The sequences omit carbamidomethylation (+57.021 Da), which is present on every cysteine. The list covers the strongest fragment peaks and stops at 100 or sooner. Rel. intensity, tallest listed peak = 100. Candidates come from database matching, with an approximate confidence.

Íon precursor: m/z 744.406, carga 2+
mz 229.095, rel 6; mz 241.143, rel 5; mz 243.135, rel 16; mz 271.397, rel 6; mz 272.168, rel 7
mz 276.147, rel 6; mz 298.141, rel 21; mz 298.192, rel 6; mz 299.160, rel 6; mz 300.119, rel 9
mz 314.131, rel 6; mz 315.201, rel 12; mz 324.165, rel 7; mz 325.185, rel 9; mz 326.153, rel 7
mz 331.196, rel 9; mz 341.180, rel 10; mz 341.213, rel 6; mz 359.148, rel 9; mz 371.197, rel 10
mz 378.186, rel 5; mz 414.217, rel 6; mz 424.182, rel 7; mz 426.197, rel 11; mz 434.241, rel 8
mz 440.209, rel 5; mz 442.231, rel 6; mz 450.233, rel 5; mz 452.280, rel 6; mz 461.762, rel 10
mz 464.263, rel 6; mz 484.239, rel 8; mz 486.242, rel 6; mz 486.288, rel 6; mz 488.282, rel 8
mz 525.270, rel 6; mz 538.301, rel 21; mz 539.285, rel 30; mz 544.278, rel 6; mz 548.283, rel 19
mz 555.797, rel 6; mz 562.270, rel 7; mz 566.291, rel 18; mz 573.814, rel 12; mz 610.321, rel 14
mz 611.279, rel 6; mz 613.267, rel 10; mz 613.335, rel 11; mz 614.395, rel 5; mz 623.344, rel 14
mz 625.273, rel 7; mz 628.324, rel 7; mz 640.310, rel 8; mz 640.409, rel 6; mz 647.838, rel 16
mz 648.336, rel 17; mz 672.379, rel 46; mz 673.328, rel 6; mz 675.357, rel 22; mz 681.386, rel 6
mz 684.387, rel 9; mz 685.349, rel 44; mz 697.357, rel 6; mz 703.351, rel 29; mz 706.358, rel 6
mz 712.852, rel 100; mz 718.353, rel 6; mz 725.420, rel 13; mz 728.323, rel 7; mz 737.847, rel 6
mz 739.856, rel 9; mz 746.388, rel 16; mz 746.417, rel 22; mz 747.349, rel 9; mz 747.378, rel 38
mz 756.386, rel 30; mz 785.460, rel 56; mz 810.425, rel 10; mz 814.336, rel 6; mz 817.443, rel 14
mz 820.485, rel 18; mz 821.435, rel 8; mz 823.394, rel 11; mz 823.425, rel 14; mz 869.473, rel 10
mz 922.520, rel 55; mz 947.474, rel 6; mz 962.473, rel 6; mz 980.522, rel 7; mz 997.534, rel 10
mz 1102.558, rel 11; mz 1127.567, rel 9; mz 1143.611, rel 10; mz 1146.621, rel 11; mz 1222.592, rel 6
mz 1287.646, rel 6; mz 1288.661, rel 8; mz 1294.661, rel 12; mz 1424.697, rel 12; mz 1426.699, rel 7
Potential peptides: {"LEVSHHLGQNVVR": "75%"}
What each peak is: 785.46 is y(7) | 922.52 is y(8) | 672.38 is y(6) | 685.35 is b(6)-H2O | 703.35 is b(6) | 675.36 is a(6) | 538.30 is a(5) | 548.28 is b(5)-H2O | 566.29 is b(5) | 648.34 is b(12)-H2O++ | 243.14 is b(2) | 623.34 is y(11)++ | 573.81 is y(10)++ | 1146.62 is y(10) | 461.76 is y(8)++ | 324.17 is internal VSH

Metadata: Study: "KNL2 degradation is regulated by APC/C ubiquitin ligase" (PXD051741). The sample was prepared from Arabidopsis thaliana. The sample: extract: IgG bead affinity purification, in-gel tryptic digest. Digestion enzyme: trypsin. Instrument of acquisition: maXis.